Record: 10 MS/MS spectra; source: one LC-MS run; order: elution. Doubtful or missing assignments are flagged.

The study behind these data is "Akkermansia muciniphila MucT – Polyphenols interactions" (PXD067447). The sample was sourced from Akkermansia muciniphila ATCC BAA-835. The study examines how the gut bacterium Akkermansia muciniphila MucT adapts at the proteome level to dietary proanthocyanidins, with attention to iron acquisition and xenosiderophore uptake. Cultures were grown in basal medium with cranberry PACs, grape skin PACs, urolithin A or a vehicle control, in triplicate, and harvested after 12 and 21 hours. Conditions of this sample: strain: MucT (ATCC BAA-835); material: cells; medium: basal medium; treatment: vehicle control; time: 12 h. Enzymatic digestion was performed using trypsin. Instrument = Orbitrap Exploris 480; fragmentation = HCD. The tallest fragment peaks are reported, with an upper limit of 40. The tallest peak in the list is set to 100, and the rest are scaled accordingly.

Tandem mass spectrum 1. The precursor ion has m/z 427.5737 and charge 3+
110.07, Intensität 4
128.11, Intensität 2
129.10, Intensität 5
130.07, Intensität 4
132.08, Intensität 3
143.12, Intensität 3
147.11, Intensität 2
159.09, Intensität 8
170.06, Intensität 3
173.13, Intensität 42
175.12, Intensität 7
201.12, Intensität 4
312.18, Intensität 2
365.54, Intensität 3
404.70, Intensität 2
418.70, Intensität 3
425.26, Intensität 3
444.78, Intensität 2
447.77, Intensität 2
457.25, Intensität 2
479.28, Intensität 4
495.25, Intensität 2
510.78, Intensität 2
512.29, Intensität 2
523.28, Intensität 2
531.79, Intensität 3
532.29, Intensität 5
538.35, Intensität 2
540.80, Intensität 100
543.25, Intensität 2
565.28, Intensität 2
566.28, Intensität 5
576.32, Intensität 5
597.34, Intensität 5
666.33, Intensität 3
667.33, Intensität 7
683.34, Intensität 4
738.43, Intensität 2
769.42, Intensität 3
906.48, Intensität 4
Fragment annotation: 175.12 y1 +R, 312.18 y2 +H, 425.26 y3 +L, 538.35 y4 +I, 738.43 y6 +AE, 447.77 y7^2+ +R, 512.29 y8^2+ +E, 540.80 y9^2+ +G, 597.34 y10^2+ +I, 201.12 b2 +SI, 531.79 y9-18^2+, 532.29 y9-17^2+, 173.13 a2, 110.07 imm H
Possible sequences:
1. SIGERAEILHR [firm, 99%]
Precursor error: -0.3 ppm; Bonds covered: 9 of 10; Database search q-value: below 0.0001; Protein's organism: Akkermansia muciniphila; Observed mass: 1279.699 Da; Order not shown by the fragments: A6-E7

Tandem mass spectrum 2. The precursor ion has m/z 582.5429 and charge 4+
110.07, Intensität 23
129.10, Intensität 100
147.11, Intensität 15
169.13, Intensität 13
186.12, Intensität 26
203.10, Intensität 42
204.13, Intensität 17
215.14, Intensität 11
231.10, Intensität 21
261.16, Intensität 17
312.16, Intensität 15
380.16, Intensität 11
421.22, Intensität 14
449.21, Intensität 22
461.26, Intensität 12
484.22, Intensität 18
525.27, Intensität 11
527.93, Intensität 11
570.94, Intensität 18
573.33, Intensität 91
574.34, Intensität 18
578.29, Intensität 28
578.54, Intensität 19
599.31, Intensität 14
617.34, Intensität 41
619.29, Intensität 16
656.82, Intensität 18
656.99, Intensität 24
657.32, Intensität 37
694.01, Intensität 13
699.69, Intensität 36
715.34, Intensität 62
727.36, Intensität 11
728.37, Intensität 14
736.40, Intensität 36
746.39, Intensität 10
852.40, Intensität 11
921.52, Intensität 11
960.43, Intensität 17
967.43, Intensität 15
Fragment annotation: 147.11 y1 +K, 261.16 y2 +N, 617.34 y5 +PMK, 746.39 y6 +E, 599.31 y10^2+, 656.82 y11^2+ +D, 619.29 y16^3+, 656.99 y17^3+ +L, 699.69 y18^3+ +K, 231.10 b2 +TE, 727.36 b13^2+, 527.93 b14^3+ +Q, 570.94 b15^3+ +E, 129.10 y1-18, 728.37 y6-18, 203.10 a2, 578.29 parent-17^4+, 110.07 imm H, 578.54 parent-17^4+ isotope, 657.32 y17^3+ isotope
Possible sequences:
1. TEKLGKDGWDVSHQEPMKNK [firm, 99%]
Precursor error: +2.1 ppm; Bonds covered: 10 of 19; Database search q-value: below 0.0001; Protein's organism: Akkermansia muciniphila; Observed mass: 2326.142 Da; Order not shown by the fragments: T1-E2, G5-W9, V11-H13, P16-K18

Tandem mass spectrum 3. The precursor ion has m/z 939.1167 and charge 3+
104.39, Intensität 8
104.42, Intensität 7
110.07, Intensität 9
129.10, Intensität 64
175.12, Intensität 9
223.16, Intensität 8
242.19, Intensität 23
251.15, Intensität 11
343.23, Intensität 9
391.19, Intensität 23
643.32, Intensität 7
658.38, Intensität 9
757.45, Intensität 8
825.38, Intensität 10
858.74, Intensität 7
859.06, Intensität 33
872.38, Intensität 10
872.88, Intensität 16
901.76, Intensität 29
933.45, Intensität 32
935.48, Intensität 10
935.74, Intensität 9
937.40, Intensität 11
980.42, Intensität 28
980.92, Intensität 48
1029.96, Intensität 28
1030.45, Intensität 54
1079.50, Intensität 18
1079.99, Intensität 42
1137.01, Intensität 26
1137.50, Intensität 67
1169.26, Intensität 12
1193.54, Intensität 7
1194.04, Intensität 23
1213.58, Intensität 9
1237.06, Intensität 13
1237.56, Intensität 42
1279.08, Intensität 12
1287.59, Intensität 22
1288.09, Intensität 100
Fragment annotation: 175.12 y1 +R, 391.19 y3 +SE, 872.38 y15^2+, 980.42 y17^2+ +SE, 1029.96 y18^2+ +V, 1137.01 y20^2+ +DV, 1193.54 y21^2+ +L, 1237.06 y22^2+ +S, 1287.59 y23^2+ +T, 242.19 b2 +LK, 343.23 b3 +T, 658.38 b6 +SLD, 757.45 b7 +V, 933.45 parent-17^3+, 110.07 imm H, 872.88 y15^2+ isotope, 980.92 y17^2+ isotope, 1030.45 y18^2+ isotope, 1137.50 y20^2+ isotope
Possible sequences:
1. LKTSLDVVSEHAAEEESARQEDSER [good, 90%]
Precursor error: +0.5 ppm; Bonds covered: 10 of 24; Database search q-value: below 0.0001; Protein's organism: Akkermansia muciniphila; Observed mass: 2814.328 Da; Order not shown by the fragments: L1-K2, S9-E10, H11-D22, S23-E24

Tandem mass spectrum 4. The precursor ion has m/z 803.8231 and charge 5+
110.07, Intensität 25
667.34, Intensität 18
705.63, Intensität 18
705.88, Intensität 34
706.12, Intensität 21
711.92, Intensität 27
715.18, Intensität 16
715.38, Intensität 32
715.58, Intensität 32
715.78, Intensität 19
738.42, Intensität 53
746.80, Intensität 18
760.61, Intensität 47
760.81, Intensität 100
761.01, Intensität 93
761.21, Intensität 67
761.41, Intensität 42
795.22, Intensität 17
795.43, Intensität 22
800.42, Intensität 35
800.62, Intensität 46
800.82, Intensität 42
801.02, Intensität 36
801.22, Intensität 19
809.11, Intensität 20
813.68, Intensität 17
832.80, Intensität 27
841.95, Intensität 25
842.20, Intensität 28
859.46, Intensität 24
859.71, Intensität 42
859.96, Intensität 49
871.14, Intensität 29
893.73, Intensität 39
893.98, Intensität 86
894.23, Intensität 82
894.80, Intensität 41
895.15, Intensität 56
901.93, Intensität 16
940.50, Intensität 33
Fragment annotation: 711.92 y12^2+, 738.42 y19^3+, 809.11 y21^3+ +PD, 832.80 y22^3+ +A, 871.14 y23^3+ +D, 940.50 y25^3+ +HA, 760.61 y35^5+, 667.34 b13^2+, 901.93 b18^2+, 800.42 parent-17^5+, 110.07 imm H, 760.81 y35^5+ isotope, 761.01 y35^5+ 2nd isotope, 761.21 y35^5+ 3rd isotope, 800.62 parent-17^5+ isotope, 800.82 parent-17^5+ 2nd isotope, 801.02 parent-17^5+ 3rd isotope
Possible sequences:
1. TDAGVHALGQVFHADAPDTHRIPADKWPAALNTRLPR [tentative, 60%]
Observed mass: 4014.079 Da

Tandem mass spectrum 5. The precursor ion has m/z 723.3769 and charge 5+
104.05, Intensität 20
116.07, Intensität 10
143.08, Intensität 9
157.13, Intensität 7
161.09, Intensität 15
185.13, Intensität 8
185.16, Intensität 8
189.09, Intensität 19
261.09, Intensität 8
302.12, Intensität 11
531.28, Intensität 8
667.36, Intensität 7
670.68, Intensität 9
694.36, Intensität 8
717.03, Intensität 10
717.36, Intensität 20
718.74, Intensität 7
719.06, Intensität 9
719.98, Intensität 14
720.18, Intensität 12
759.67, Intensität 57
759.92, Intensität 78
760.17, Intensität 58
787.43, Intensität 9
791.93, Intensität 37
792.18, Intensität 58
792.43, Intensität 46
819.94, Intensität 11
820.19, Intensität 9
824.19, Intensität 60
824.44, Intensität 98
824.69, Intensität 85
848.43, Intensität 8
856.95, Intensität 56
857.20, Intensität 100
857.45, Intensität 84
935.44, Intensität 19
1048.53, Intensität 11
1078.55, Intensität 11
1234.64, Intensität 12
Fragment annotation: 531.28 y8^2+, 787.43 y14^2+, 718.74 y19^3+, 189.09 b2 +ST, 302.12 b3-18, 161.09 a2, 719.98 parent-17^5+, 104.05 imm M, 720.18 parent-17^5+ isotope
Possible sequences:
1. STMEEPTEGLRVELRPVDSGLAALHQEVQKHR [tentative, 60%]
Observed mass: 3611.848 Da

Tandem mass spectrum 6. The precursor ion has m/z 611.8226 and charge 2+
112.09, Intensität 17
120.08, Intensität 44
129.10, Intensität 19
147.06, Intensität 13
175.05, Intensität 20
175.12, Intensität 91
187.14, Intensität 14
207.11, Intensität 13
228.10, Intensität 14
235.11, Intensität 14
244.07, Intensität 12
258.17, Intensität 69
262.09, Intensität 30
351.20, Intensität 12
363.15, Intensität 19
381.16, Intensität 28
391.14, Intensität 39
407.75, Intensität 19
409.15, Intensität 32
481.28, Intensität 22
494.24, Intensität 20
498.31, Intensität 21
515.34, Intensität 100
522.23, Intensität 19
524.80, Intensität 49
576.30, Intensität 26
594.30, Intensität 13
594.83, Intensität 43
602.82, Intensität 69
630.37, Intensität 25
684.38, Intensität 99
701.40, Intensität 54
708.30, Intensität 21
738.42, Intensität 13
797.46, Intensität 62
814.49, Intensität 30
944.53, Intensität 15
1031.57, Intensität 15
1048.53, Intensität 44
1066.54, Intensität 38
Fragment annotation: 175.12 y1 +R, 515.34 y4 +LAR, 630.37 y5 +D, 701.40 y6 +A, 351.20 y6^2+, 814.49 y7 +L, 407.75 y7^2+, 481.28 y8^2+ +F, 524.80 y9^2+ +S, 576.30 y10^2+ +C, 175.05 b2 +AC, 262.09 b3 +S, 409.15 b4 +F, 522.23 b5 +L, 708.30 b7 +AD, 1048.53 b10 +LAR, 498.31 y4-17, 684.38 y6-17, 797.46 y7-17, 944.53 y8-17, 1031.57 y9-17, 244.07 b3-18, 391.14 b4-18, 147.06 a2, 381.16 a4, 494.24 a5, 602.82 parent-18^2+, 207.11 internal SF-28, 235.11 internal SF, 112.09 imm R-17, 120.08 imm F
Possible sequences:
1. ACSFLADLARR [firm, 99%]
Precursor error: +1.5 ppm; Bonds covered: 8 of 10; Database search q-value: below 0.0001; Protein's organism: Akkermansia muciniphila; Observed mass: 1221.631 Da; Order not shown by the fragments: L8-R10

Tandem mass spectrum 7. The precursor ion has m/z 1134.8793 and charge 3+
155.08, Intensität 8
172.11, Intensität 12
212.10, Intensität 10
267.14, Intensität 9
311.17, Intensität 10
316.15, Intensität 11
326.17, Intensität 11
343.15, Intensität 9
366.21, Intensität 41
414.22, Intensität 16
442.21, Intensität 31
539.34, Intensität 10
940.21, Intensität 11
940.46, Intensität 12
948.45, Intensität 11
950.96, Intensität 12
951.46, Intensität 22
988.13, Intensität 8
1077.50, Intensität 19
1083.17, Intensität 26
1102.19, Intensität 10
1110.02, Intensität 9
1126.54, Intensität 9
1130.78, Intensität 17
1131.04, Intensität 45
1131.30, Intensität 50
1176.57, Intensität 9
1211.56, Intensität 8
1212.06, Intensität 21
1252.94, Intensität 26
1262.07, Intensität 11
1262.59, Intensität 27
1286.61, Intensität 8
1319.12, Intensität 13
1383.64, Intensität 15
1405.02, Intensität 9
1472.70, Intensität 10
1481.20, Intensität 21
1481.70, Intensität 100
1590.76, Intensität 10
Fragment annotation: 948.45 y8, 1077.50 y9 +E, 1176.57 y10 +V, 1590.76 y14, 950.96 y17^2+ +PNV, 1211.56 y22^2+, 1262.07 y23^2+ +T, 1481.20 y27^2+, 311.17 b4, 442.21 b5 +M, 1472.70 y27-17^2+, 1383.64 b14-18, 414.22 a5, 212.10 internal GPG, 326.17 internal PVE, 343.15 internal GPGM, 951.46 y17^2+ isotope, 1212.06 y22^2+ isotope
Possible sequences:
1. VGPGMPVEITGFSETPNVGDELVEMENERAAK [good, 90%]
Precursor error: +1.2 ppm; Bonds covered: 9 of 31; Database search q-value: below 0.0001; Protein's organism: Akkermansia muciniphila; Observed mass: 3401.616 Da; Order not shown by the fragments: V1-G4, P6-I9, G11-T15, P16-V18, G19-L22, M25-K32

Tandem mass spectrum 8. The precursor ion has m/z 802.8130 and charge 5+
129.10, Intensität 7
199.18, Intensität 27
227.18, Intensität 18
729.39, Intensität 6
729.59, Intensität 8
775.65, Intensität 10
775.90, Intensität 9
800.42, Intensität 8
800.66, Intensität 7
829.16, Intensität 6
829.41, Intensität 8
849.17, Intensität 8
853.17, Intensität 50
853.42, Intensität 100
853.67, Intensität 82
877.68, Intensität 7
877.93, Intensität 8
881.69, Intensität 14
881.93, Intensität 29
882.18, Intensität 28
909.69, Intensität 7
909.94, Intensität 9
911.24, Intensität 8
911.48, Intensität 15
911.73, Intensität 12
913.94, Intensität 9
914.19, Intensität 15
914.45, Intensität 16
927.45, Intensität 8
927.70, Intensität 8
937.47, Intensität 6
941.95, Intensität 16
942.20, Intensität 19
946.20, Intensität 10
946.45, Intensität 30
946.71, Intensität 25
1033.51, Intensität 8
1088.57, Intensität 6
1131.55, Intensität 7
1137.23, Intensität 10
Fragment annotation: 1088.57 y9, 946.45 b9, 729.39 y6-18
Possible sequences:
1. QQAPSTIGYADGKYVLPPLPYAYDALEPMLDEKTVR [tentative, 60%]
Observed mass: 4009.029 Da

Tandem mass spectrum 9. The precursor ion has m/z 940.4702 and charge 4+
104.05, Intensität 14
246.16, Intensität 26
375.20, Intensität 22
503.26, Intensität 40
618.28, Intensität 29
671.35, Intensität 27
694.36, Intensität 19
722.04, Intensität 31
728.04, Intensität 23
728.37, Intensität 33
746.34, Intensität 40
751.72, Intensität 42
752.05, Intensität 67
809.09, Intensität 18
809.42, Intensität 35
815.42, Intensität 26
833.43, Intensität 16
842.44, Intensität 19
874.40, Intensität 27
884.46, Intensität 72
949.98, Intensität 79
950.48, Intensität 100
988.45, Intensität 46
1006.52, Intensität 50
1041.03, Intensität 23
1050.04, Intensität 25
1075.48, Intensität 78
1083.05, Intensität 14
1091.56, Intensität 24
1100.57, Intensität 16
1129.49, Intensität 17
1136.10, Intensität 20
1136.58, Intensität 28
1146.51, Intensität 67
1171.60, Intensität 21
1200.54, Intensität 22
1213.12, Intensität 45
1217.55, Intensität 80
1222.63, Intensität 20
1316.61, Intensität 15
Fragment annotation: 246.16 y2 +AR, 375.20 y3 +E, 503.26 y5 +GA, 618.28 y6 +D, 746.34 y7 +Q, 874.40 y8 +Q, 988.45 y9 +N, 1075.48 y10 +S, 1146.51 y11 +A, 1217.55 y12 +A, 1316.61 y13 +V, 884.46 b16^2+, 949.98 b17^2+ +M, 1006.52 b18^2+ +L, 671.35 b18^3+, 1050.04 b19^2+ +S, 1100.57 b20^2+ +T, 1171.60 b22^2+ +AA, 1129.49 y11-17, 1041.03 b19-18^2+, 1091.56 b20-18^2+, 1213.12 b23-18^2+, 104.05 imm M, 950.48 b17^2+ isotope
Possible sequences:
1. PVTLKLSDEEARDLAEMLSTAATVAASNQQDGAEAR [firm, 99%]
Precursor error: +2.3 ppm; Bonds covered: 17 of 35; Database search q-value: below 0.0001; Protein's organism: Akkermansia muciniphila; Observed mass: 3757.852 Da; Order not shown by the fragments: P1-E16, G32-A33, A35-R36

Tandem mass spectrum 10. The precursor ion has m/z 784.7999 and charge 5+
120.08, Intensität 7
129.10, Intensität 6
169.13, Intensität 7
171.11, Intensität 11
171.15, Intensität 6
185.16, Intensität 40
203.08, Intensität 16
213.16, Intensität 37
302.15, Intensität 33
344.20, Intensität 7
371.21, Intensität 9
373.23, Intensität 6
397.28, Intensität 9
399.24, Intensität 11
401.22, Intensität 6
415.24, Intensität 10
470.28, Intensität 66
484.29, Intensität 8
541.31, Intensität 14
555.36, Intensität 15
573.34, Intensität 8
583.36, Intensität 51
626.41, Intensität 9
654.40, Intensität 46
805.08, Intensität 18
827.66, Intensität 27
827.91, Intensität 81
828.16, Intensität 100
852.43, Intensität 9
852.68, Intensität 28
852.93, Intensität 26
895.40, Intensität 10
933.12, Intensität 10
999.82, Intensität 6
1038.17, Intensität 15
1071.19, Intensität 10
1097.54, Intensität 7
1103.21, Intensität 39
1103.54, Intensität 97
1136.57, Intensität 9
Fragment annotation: 805.08 y21^3+, 1103.21 y29^3+, 213.16 b2 +VL, 344.20 b3 +M, 415.24 b4 +A, 129.10 y1-18, 185.16 a2, 120.08 imm F, 1103.54 y29^3+ isotope
Possible sequences:
1. VLMAVVPVDTVHMDVRPDTAEGFDALRSLAEYFQK [tentative, 60%]
Observed mass: 3918.963 Da